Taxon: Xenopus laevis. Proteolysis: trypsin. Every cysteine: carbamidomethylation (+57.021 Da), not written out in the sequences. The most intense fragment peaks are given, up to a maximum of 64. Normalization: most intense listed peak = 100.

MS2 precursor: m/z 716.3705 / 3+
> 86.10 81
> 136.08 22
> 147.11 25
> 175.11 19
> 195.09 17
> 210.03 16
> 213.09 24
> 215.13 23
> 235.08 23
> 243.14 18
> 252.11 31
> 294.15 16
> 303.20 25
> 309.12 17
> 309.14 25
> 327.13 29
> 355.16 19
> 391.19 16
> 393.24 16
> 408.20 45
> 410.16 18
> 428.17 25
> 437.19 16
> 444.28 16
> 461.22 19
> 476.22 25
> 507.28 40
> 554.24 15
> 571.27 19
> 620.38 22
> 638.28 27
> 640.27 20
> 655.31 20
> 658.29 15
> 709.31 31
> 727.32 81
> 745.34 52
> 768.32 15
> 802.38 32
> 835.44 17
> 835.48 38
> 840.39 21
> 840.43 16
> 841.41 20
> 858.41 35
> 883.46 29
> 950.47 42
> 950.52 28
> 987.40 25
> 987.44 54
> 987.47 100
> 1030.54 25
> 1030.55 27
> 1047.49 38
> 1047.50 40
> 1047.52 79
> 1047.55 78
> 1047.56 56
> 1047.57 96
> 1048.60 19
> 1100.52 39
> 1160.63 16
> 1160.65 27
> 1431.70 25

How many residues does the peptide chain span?
It has 19 residues.

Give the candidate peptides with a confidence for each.
  NHGVYSSLELPDNTLNFVK	firm, 99%

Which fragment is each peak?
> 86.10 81 immonium L/I
> 136.08 22 immonium Y
> 147.11 25 y1
> 175.11 19 none
> 195.09 17 int(HG)
> 210.03 16 none
> 213.09 24 int(PD)
> 215.13 23 none
> 235.08 23 b2-NH3
> 243.14 18 int(LE)
> 252.11 31 b2
> 294.15 16 int(HGV)
> 303.20 25 none
> 309.12 17 b3
> 309.14 25 none
> 327.13 29 int(PDN)
> 355.16 19 none
> 391.19 16 none
> 393.24 16 y3
> 408.20 45 b4
> 410.16 18 none
> 428.17 25 int(PDNT)
> 437.19 16 none
> 444.28 16 none
> 461.22 19 none
> 476.22 25 none
> 507.28 40 y4
> 554.24 15 b5-NH3
> 571.27 19 b5
> 620.38 22 y5
> 638.28 27 none
> 640.27 20 b6-H2O
> 655.31 20 int(PDNTLN)
> 658.29 15 b6
> 709.31 31 none
> 727.32 81 b7-H2O
> 745.34 52 b7
> 768.32 15 none
> 802.38 32 none
> 835.44 17 none
> 835.48 38 y7
> 840.39 21 b8-H2O
> 840.43 16 none
> 841.41 20 b8-NH3
> 858.41 35 b8
> 883.46 29 none
> 950.47 42 y8
> 950.52 28 none
> 987.40 25 none
> 987.44 54 b9
> 987.47 100 none
> 1030.54 25 y9-NH3
> 1030.55 27 none
> 1047.49 38 none
> 1047.50 40 none
> 1047.52 79 none
> 1047.55 78 y9
> 1047.56 56 none
> 1047.57 96 none
> 1048.60 19 none
> 1100.52 39 b10
> 1160.63 16 y10
> 1160.65 27 none
> 1431.70 25 none

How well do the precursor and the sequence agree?
From the calculated m/z, 716.3638, an error of +9.4 ppm follows.